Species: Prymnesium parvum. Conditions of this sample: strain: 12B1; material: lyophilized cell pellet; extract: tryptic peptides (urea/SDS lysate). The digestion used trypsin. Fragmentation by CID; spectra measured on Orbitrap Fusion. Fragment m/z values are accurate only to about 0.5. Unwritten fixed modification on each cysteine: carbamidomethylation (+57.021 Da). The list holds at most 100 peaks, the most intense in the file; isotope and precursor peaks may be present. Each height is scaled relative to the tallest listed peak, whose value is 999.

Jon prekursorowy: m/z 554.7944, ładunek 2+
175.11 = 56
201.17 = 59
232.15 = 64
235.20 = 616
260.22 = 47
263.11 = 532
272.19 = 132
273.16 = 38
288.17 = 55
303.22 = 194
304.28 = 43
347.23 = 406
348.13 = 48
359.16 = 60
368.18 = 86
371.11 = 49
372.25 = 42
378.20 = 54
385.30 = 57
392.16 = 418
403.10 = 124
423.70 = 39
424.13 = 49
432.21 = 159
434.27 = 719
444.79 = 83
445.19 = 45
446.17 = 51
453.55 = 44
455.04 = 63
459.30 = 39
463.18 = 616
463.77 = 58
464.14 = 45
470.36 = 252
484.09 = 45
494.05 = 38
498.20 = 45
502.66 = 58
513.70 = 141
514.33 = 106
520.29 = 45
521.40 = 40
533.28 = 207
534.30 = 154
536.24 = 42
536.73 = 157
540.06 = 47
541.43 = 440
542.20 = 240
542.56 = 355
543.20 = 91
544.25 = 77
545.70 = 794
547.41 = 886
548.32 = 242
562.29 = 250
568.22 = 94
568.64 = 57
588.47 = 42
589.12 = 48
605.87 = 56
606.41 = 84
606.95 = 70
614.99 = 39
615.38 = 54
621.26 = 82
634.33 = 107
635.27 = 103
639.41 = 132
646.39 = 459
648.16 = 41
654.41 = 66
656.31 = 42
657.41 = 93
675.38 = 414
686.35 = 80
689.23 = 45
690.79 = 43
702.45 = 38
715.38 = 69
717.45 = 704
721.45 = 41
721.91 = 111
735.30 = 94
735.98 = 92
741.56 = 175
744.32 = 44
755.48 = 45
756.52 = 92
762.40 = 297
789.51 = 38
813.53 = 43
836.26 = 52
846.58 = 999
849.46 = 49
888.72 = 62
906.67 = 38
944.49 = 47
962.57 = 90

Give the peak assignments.
260.22 = y_2 +LK; 347.23 = y_3 +S; 434.27 = y_4 +S; 547.41 = y_5 +I; 646.39 = y_6 +V; 717.45 = y_7 +A; 846.58 = y_8 +E; 263.11 = b_2 +DF; 392.16 = b_3 +E; 463.18 = b_4 +A; 562.29 = b_5 +V; 675.38 = b_6 +I; 762.40 = b_7 +S; 849.46 = b_8 +S; 962.57 = b_9 +L; 445.19 = b_4-H2O; 657.41 = b_6-H2O; 744.32 = b_7-H2O; 944.49 = b_9-H2O; 235.20 = a_2; 545.70 = precursor-H2O^2; 548.32 = y_5 isotope

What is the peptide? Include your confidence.
  DFEAVISSLK: firm

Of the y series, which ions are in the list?
y2, y3, y4, y5, y6, y7 and y8.